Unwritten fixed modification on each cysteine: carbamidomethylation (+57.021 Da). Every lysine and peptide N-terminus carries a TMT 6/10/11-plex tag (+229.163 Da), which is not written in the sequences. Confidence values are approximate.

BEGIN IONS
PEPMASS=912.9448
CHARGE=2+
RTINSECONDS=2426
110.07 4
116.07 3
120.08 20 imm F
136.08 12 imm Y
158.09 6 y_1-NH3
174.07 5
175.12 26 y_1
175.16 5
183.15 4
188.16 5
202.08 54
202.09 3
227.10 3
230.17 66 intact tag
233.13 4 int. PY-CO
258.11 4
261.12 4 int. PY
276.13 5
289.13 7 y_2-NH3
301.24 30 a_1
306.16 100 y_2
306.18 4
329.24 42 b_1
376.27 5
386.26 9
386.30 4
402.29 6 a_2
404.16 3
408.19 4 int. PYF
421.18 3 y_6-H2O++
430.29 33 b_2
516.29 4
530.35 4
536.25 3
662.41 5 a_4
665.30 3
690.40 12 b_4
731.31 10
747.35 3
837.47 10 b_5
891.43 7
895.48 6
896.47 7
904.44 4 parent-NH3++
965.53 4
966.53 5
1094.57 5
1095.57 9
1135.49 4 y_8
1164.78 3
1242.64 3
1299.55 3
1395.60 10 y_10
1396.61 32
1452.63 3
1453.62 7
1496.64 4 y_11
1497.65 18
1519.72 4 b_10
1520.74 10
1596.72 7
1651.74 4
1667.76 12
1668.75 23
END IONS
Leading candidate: VTPYFEEFYNMR
Probability correct: 0.99
PTMs: only the fixed ones
Calculated mass: 1823.8755 Da
Error: -0.3 ppm
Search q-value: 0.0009
Observed mass: 1823.875 Da
Order taken from the database: P3-Y4, E6-N10

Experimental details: The sample material stems from Chryseobacterium sp. P567. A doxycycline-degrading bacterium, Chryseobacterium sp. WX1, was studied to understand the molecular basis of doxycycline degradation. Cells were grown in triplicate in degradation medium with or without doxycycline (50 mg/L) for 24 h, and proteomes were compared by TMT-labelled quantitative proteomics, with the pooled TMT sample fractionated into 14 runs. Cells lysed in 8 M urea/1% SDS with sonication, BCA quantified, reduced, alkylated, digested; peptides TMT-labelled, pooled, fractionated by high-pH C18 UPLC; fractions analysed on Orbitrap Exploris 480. Experimental condition: strain: WX1; material: cells; time: 24 h; medium: doxycycline degradation medium. Cleavage enzyme: trypsin. Fragment spectra were generated by HCD and measured on Orbitrap Exploris 480.